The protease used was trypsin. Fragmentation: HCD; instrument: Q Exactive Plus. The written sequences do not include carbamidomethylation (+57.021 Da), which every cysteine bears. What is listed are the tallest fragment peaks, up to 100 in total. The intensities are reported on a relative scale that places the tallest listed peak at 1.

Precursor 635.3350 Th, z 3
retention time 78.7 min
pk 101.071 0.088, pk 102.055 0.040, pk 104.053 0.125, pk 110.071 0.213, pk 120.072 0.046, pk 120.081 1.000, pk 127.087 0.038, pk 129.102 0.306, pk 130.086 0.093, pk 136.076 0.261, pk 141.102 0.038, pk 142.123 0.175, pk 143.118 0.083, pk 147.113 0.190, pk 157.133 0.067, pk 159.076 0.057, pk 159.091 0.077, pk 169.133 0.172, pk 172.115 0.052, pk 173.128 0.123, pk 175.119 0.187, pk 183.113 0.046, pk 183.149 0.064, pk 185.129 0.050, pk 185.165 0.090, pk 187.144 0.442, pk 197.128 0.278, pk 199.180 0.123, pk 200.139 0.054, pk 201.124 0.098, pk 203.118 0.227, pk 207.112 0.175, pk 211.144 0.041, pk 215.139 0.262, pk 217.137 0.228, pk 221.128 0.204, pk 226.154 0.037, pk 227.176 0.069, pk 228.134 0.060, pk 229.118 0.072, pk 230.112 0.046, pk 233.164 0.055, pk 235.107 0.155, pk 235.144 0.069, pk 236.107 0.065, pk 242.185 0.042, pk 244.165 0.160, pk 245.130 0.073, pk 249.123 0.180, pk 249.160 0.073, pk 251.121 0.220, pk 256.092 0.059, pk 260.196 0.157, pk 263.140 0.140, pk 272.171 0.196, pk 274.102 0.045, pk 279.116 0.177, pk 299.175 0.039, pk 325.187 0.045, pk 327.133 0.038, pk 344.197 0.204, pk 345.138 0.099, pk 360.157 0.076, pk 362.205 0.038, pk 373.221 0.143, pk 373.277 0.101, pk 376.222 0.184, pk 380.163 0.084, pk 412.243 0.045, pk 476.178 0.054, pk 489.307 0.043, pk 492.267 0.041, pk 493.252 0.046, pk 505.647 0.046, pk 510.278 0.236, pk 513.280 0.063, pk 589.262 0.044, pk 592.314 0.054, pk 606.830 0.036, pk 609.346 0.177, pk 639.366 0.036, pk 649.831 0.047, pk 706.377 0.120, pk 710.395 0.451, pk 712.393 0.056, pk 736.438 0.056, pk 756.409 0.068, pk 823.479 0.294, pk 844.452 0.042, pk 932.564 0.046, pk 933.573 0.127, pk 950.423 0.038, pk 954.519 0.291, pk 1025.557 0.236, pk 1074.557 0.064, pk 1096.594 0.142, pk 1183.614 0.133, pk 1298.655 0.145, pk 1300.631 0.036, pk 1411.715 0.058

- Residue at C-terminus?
  R, that is, arginine.

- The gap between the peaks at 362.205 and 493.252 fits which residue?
  The distance between the peaks is 131.047, which fits the residue mass of methionine (M), 131.040.

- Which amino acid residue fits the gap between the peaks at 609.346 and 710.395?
  Observed difference: 101.049. Matching residue: threonine (T). Residue mass: 101.048.

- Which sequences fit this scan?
  #1 ITFMLDSAAMITVHTPR, probability 0.99

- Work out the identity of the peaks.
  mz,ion
120.081,imm. F
710.395,y6
187.144,a2
823.479,y7
954.519,y8
197.128,b2-H2O
215.139,b2
510.278,y4
1025.557,y9
217.137,internal-ML-CO
251.121,internal-FM-CO
110.071,imm. H
221.128,internal-TF-CO
344.197,b3-H2O
272.171,y2
175.119,y1
249.123,internal-TF
279.116,internal-FM
609.346,y5
1298.655,y12
373.221,y3
1096.594,y10
1183.614,y11
104.053,imm. M
173.128,internal-TV-CO
706.377,y13²⁺
345.138,internal-DSAA
201.124,internal-TV
380.163,internal-TFM
360.157,internal-MLD
245.130,internal-ML
229.118,internal-LD
513.280,y9²⁺
256.092,internal-DSA-H2O
159.076,internal-SA
592.314,y11²⁺
649.831,y12²⁺
183.113,internal-TV-H2O
230.112,internal-SAA
493.252,b4
274.102,internal-DSA
412.243,y7²⁺
492.267,y4-H2O
362.205,b3

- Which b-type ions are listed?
  b2, b3 and b4.

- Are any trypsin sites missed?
  No, none.